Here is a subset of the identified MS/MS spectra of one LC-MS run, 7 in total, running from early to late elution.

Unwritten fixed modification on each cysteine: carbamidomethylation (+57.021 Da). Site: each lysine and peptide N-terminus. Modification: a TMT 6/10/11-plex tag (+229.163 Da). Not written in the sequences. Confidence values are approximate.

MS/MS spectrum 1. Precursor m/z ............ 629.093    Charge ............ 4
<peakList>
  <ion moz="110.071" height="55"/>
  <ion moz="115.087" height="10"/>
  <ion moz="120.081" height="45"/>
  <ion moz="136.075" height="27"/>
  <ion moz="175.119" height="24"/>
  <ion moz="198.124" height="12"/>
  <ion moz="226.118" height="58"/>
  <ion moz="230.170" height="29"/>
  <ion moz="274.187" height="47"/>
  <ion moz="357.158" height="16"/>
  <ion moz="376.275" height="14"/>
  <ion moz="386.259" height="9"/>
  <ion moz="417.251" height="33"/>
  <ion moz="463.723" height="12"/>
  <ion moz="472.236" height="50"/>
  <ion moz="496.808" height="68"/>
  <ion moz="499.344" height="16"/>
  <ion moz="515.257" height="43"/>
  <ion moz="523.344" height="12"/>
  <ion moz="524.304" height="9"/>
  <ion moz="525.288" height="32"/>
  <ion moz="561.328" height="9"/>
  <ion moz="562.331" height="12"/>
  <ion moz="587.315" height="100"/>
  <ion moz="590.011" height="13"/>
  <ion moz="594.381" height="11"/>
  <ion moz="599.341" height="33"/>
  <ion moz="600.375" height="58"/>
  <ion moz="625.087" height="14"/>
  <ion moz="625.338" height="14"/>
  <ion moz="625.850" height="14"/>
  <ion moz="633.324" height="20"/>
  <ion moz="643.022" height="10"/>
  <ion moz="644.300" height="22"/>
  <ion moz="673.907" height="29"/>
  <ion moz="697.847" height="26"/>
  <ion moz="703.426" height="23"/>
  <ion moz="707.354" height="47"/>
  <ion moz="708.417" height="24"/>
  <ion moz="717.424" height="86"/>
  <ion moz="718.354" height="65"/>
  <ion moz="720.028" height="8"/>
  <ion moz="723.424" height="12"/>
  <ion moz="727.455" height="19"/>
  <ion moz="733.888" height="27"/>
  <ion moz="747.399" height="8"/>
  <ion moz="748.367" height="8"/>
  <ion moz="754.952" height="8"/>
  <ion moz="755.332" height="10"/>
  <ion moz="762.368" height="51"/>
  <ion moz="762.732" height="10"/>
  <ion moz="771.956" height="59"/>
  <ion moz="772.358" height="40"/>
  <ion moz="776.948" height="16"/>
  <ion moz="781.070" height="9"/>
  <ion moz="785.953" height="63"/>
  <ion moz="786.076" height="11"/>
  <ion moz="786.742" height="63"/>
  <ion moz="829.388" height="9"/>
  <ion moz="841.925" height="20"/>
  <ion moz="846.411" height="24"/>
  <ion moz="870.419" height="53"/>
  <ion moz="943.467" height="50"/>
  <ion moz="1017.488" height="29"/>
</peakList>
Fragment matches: y5 at 587.315 | b9²⁺ at 717.424 | y6 at 718.354 | b10²⁺ at 785.953 | b7²⁺ at 600.375 | internal-PQ at 226.118 | immonium H at 110.071 | y8 at 943.467 | y8²⁺ at 472.236 | y2 at 274.187 | immonium F at 120.081 | b12³⁺ at 599.341 | b8²⁺ at 673.907 | cleaved tag at 230.170 | y7 at 846.411 | b9-H2O²⁺ at 708.417 | y1 at 175.119 | b5 at 727.455 | b10-H2O²⁺ at 776.948 | b3 at 499.344 | internal-PQM at 357.158 | y8-NH3²⁺ at 463.723 | internal-PQ-CO at 198.124 | b13³⁺ at 643.022 | y7-NH3 at 829.388 | b2 at 386.259 | b10³⁺ at 524.304 | b16³⁺ at 747.399
Rank 1: GVIIDKDFSHPQMPSEVR - 0.99
Chemical formula: C106[13C]8H183N27[15N]2O32S; Calculated monoisotopic mass: 2512.3514 Da; Bonds covered: 12 of 17; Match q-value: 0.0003

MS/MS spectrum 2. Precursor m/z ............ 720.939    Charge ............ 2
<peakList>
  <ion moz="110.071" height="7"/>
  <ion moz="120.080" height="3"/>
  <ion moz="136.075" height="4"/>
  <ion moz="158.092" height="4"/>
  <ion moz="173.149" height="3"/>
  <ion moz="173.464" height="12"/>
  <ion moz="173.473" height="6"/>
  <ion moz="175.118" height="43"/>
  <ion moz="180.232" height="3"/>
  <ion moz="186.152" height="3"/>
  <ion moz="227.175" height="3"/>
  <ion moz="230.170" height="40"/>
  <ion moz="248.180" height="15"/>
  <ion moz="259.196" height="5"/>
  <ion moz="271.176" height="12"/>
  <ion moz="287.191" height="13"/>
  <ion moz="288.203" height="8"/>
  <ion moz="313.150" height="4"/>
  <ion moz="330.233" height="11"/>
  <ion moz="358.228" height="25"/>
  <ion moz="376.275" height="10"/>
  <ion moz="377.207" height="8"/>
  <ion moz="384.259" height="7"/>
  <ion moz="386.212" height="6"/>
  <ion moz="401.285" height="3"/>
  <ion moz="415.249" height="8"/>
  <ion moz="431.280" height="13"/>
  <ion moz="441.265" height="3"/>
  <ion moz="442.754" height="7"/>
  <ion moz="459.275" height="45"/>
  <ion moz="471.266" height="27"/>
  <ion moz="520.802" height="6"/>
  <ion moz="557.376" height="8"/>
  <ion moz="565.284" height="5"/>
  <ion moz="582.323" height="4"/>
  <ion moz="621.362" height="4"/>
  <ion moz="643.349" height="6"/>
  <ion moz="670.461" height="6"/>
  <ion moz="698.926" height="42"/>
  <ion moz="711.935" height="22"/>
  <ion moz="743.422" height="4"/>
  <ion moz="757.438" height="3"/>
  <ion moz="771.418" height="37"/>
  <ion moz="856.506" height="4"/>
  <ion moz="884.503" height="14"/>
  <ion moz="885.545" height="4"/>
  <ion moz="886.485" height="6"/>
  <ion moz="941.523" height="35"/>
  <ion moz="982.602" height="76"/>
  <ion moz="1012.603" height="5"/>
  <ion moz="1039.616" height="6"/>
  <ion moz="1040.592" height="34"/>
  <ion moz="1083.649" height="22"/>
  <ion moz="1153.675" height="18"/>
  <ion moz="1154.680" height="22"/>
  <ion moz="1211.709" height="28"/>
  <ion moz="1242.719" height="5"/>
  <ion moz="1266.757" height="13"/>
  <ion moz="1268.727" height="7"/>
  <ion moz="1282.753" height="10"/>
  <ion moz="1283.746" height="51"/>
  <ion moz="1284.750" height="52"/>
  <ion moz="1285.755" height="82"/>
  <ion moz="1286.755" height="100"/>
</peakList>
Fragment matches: y9 at 982.602 | b3 at 459.275 | y1 at 175.118 | cleaved tag at 230.170 | b6 at 771.418 | b8 at 941.523 | b9 at 1040.592 | b2 at 358.228 | parent-H2O²⁺ at 711.935 | y10 at 1083.649 | y11 at 1154.680 | b10 at 1153.675 | b7 at 884.503 | a3 at 431.280 | b11 at 1266.757 | b1 at 287.191 | y2-NH3 at 271.176 | a2 at 330.233 | y5 at 557.376 | y2 at 288.203 | y3-NH3 at 384.259 | y6 at 670.461 | a9 at 1012.603 | a1 at 259.196 | a6 at 743.422 | a7 at 856.506 | y1-NH3 at 158.092 | y8 at 885.545 | internal-PSQ at 313.150 | internal-PSQIGV at 582.323 | y3 at 401.285 | b3-H2O at 441.265 | internal-IL at 227.175
Rank 1: GATPSQIGVILR - 0.99
Chemical formula: C61[13C]4H114N17[15N]O18; Calculated monoisotopic mass: 1439.8663 Da; Bonds covered: 10 of 11; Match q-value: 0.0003

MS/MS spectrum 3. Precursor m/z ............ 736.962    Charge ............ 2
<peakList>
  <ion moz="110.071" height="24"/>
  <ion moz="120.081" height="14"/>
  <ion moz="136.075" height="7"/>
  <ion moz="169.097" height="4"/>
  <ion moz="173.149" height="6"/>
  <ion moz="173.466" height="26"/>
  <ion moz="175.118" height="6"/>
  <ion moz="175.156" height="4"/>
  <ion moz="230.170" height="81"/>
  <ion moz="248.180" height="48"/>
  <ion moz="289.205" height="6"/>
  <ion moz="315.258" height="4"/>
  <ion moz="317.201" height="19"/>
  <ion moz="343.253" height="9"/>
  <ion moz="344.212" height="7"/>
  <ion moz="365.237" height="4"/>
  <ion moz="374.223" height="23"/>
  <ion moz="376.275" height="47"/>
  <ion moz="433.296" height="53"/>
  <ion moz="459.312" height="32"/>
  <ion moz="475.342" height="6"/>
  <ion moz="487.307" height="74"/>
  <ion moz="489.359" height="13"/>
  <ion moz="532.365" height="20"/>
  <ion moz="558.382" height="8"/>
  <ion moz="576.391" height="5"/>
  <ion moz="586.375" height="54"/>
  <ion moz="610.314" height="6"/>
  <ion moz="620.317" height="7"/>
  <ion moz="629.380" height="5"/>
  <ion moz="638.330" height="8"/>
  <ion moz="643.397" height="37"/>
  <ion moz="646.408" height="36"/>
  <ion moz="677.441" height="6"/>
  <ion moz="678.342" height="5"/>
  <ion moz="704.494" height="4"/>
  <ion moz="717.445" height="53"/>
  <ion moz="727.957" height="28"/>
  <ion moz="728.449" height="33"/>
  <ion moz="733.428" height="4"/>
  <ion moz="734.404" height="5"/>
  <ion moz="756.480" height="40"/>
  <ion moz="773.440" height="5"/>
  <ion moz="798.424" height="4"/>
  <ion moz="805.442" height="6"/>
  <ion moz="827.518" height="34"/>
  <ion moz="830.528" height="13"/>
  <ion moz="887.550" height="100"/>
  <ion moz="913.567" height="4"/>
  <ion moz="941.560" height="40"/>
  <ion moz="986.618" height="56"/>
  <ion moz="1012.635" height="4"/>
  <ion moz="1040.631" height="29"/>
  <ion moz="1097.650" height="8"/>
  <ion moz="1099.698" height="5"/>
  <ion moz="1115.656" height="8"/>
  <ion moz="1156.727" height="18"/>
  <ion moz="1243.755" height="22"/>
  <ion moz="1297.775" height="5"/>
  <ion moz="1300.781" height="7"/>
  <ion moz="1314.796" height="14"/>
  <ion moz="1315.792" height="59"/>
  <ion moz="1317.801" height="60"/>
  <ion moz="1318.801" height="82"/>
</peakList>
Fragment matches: y7 at 887.550 | cleaved tag at 230.170 | b3 at 487.307 | y8 at 986.618 | b4 at 586.375 | y5 at 717.445 | y2 at 433.296 | y1 at 376.275 | b8 at 941.560 | b6 at 756.480 | b5 at 643.397 | y4 at 646.408 | b7 at 827.518 | parent-NH3²⁺ at 728.449 | a3 at 459.312 | b9 at 1040.631 | parent-H2O²⁺ at 727.957 | b2 at 374.223 | y3 at 532.365 | b1 at 317.201 | y10 at 1156.727 | y6 at 830.528 | a4 at 558.382 | b10 at 1097.650 | a1 at 289.205 | y4-NH3 at 629.380 | y9 at 1099.698 | a9 at 1012.635 | a8 at 913.567
Rank 1: SGIVGLANVGK - 0.99
Chemical formula: C60[13C]8H119N15[15N]2O18; Calculated monoisotopic mass: 1471.9128 Da; Bonds covered: 10 of 10; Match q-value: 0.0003

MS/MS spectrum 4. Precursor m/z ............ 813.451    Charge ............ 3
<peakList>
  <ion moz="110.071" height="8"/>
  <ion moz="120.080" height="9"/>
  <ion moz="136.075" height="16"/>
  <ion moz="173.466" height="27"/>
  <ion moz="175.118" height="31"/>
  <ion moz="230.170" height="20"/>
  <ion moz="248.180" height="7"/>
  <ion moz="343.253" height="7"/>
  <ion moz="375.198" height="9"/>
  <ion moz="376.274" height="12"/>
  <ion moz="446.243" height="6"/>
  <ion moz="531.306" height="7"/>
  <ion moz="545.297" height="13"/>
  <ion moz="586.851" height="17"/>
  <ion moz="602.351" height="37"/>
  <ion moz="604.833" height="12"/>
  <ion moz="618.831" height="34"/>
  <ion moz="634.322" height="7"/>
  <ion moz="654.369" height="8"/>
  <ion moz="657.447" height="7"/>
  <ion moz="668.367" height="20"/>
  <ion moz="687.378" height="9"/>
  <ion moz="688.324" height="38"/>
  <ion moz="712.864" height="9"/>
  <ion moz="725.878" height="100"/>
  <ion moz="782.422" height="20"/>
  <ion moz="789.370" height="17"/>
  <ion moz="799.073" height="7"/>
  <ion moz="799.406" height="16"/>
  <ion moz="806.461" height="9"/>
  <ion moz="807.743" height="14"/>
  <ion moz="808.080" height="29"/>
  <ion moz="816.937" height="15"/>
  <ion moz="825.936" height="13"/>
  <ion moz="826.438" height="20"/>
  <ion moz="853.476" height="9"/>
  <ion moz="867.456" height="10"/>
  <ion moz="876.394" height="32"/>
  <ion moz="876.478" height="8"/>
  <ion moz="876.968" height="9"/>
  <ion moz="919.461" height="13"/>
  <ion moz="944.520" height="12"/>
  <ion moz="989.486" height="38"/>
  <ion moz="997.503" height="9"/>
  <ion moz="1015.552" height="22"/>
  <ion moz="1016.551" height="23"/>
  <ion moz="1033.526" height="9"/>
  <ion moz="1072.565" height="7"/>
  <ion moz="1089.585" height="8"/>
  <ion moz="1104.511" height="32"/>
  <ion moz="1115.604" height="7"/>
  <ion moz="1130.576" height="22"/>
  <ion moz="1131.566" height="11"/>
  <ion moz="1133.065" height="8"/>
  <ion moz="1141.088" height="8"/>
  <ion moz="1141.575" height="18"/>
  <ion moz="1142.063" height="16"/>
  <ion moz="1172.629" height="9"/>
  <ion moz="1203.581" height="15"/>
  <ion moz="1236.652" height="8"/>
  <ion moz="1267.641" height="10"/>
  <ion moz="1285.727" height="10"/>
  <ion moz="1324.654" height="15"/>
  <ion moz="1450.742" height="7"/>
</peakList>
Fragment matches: y1 at 175.118 | cleaved tag at 230.170 | y9²⁺ at 586.851 | y13²⁺ at 816.937 | b13-H2O²⁺ at 944.520 | immonium F at 120.080 | b5 at 806.461 | y7 at 687.378 | b11²⁺ at 876.478
Rank 1: TVQFTPFTDQKPGTSGLR - 0.90
Chemical formula: C104[13C]8H178N26[15N]2O32; Calculated monoisotopic mass: 2437.3371 Da; Bonds covered: 4 of 17; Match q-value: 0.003

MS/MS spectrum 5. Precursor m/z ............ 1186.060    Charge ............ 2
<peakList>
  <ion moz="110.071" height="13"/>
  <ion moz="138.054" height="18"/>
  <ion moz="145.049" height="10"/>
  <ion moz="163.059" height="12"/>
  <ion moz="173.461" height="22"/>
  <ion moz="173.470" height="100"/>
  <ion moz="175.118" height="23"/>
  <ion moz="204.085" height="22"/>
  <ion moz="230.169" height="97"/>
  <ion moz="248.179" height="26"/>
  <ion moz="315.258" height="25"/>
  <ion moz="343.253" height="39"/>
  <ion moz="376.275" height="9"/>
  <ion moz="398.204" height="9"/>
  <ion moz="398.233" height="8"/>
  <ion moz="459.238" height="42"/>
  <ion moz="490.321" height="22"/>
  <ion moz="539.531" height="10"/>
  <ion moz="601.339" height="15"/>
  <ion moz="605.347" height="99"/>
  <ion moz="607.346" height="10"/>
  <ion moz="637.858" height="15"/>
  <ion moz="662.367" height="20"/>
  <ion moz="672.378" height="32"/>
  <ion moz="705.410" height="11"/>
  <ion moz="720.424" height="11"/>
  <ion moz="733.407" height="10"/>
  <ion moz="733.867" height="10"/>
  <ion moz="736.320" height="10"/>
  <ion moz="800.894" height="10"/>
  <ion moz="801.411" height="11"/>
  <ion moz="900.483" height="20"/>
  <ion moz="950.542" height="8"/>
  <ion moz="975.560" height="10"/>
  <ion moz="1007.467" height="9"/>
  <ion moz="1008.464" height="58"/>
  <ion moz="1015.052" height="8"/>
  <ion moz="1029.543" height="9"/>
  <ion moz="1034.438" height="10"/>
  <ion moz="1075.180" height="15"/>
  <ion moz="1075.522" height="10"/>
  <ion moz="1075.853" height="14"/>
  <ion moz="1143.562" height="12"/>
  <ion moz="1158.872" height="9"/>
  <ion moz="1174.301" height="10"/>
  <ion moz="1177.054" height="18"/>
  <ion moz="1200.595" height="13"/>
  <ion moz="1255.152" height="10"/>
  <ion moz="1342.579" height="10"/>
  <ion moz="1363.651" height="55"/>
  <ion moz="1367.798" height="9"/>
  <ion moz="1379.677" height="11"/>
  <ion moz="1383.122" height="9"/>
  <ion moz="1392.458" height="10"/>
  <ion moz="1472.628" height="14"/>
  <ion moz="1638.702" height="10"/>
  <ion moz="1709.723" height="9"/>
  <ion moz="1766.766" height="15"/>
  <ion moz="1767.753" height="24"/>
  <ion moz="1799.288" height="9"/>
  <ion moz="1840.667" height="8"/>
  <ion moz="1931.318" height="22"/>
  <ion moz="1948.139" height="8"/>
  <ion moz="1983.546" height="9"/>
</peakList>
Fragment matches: b3 at 605.347 | cleaved tag at 230.169 | b7 at 1008.464 | y13 at 1363.651 | b1 at 343.253 | y7 at 672.378 | a1 at 315.258 | y1 at 175.118 | b2 at 490.321 | b4 at 662.367 | y9 at 900.483 | parent-H2O²⁺ at 1177.054 | y6 at 601.339 | y17 at 1766.766 | y12 at 1200.595 | y11 at 1143.562 | y8 at 801.411 | a5 at 705.410 | y15 at 1638.702 | b10 at 1342.579 | b5 at 733.407 | y16 at 1709.723 | y10 at 1029.543
Rank 1: LFDGACDYGNEVEAGQGIAR - 0.99
Chemical formula: C98[13C]4H156N27[15N]O35S; Calculated monoisotopic mass: 2370.1113 Da; Bonds covered: 14 of 19; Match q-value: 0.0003

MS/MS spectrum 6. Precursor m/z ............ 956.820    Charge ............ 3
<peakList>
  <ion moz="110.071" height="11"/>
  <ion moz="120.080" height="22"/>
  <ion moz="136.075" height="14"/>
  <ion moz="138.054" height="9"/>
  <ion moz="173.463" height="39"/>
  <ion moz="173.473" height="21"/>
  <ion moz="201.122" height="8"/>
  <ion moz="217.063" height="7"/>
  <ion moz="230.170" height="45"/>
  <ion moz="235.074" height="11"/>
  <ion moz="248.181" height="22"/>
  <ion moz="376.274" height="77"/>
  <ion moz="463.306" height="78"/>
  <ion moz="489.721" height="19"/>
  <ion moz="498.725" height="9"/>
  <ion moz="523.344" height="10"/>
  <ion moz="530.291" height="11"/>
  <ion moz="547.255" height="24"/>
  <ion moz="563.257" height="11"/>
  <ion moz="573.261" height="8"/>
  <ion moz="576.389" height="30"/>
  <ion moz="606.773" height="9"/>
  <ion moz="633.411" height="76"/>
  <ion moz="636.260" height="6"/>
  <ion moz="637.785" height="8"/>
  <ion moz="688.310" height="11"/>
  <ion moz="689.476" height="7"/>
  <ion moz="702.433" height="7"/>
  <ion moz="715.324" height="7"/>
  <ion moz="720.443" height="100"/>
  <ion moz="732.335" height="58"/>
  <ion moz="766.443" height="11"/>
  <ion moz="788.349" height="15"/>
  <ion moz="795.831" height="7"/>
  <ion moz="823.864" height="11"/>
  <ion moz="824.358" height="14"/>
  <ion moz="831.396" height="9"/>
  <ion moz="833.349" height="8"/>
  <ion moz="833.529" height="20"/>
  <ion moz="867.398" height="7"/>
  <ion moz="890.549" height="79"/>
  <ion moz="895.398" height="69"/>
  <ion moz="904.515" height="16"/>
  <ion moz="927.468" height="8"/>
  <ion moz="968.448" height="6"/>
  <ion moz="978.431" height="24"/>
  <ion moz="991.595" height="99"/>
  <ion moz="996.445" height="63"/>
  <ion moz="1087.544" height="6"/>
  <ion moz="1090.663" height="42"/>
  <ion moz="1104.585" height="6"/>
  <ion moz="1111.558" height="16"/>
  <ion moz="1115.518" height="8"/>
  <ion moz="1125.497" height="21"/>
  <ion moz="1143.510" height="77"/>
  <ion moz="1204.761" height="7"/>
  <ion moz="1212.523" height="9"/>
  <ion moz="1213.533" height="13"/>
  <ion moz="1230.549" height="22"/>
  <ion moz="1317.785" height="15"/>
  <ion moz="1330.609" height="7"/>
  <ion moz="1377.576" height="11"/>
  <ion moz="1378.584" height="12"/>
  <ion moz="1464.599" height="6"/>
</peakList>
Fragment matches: y5 at 720.443 | y8 at 991.595 | y7 at 890.549 | y2 at 463.306 | y1 at 376.274 | b8 at 1143.510 | y4 at 633.411 | b6 at 895.398 | b7 at 996.445 | b5 at 732.335 | cleaved tag at 230.170 | y9 at 1090.663 | y3 at 576.389 | b3 at 547.255 | b7-H2O at 978.431 | immonium F at 120.080 | b9 at 1230.549 | b8-H2O at 1125.497 | y6 at 833.529 | y12 at 1317.785 | immonium Y at 136.075 | b9-H2O isotope at 1213.533 | b10 isotope at 1378.584 | internal-SM[Oxidation] at 235.074 | b10 at 1377.576 | b9-H2O at 1212.523 | a8 at 1115.518 | internal-VT at 201.122 | y5-H2O at 702.433 | a6 at 867.398 | internal-SM[Oxidation]-H2O at 217.063 | a7 at 968.448 | b11 at 1464.599
Rank 1: SDDGQYTFSM[Oxidation]SSGGLVTGLSGLSK - 0.90
Chemical formula: C117[13C]8H200N28[15N]2O44S; Calculated monoisotopic mass: 2867.4264 Da; Bonds covered: 18 of 23; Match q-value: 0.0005

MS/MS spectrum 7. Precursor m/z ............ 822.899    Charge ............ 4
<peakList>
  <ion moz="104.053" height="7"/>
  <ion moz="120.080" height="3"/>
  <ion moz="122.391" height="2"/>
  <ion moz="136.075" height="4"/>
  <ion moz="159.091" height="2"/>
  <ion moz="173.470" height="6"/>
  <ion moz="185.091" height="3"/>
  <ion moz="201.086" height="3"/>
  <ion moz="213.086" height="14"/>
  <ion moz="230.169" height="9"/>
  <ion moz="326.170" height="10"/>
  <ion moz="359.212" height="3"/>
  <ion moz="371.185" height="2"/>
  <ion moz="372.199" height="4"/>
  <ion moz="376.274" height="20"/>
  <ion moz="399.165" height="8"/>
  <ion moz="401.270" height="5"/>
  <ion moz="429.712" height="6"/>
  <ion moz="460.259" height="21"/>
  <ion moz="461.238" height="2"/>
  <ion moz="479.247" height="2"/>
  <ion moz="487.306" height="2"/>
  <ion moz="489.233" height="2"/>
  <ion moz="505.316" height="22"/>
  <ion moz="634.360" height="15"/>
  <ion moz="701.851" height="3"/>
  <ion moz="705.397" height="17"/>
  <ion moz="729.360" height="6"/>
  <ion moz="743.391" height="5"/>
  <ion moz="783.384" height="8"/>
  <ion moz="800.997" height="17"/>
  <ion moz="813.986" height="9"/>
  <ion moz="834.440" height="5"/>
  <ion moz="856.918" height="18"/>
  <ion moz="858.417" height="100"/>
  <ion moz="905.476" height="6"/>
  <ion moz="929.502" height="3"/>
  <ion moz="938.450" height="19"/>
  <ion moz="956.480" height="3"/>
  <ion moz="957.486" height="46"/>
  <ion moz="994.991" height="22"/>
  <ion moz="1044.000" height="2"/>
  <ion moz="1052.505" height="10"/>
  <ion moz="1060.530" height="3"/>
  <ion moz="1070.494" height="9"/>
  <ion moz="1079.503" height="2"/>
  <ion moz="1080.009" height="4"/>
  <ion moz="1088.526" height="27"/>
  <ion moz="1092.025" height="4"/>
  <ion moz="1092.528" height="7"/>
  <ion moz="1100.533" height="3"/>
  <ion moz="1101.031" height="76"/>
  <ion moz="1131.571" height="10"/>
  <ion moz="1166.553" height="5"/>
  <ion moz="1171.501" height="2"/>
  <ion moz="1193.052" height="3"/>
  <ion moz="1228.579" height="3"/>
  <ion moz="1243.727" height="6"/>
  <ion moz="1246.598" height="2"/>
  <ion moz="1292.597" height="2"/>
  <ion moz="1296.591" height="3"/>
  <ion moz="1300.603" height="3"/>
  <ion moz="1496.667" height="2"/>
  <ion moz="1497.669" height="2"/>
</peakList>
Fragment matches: b5 at 858.417 | y16²⁺ at 1101.031 | b6 at 957.486 | b7 at 1088.526 | y2 at 505.316 | y14²⁺ at 994.991 | b2 at 460.259 | y1 at 376.274 | y13²⁺ at 938.450 | y12²⁺ at 856.918 | y4 at 705.397 | y3 at 634.360 | internal-PD at 213.086 | y8 at 1131.571 | y15²⁺ at 1052.505 | internal-PDL at 326.170 | cleaved tag at 230.169 | b15-H2O²⁺ at 1070.494 | y11²⁺ at 783.384 | internal-PWD at 399.165 | y16-NH3²⁺ at 1092.528 | immonium M at 104.053 | y6 at 905.476 | y17²⁺ at 1166.553 | b4 at 743.391 | y5 at 834.440 | b15²⁺ isotope at 1080.009 | y16-H2O²⁺ at 1092.025 | immonium Y at 136.075 | internal-EA at 201.086 | b9 at 1300.603 | internal-PD-CO at 185.091 | y10²⁺ at 701.851 | b1 at 359.212 | immonium F at 120.080 | a7 at 1060.530 | y9-H2O at 1228.579 | b15²⁺ at 1079.503 | immonium W at 159.091 | b19²⁺ at 1292.597 | internal-PDLY at 489.233 | y15-NH3²⁺ at 1044.000 | y9 at 1246.598 | y2-H2O at 487.306
Rank 1: ETPWDVMPDLYFYRDPEAEAEEK - 0.99
Chemical formula: C144[13C]8H220N30[15N]2O47S; Calculated monoisotopic mass: 3287.5738 Da; Bonds covered: 20 of 22; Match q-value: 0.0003

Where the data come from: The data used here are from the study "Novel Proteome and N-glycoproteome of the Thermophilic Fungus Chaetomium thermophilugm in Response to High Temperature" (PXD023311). The analysed material came from Thermochaetoides thermophila. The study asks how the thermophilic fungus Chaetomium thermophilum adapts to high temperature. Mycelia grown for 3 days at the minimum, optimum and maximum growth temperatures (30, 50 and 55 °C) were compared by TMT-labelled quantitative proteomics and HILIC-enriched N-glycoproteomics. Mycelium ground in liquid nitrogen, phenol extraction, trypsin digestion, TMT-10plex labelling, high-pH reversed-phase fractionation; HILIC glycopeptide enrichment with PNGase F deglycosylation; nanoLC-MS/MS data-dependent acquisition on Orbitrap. Sample details: strain: CGMCC 3.17990; material: mycelium; medium: CCM medium; time: 3 days growth; temperature: 30, 50 and 55 °C mixed in one TMT set; fraction: 7. For digestion, trypsin was used. The measurements used Q Exactive Plus as the mass spectrometer and HCD for fragmentation.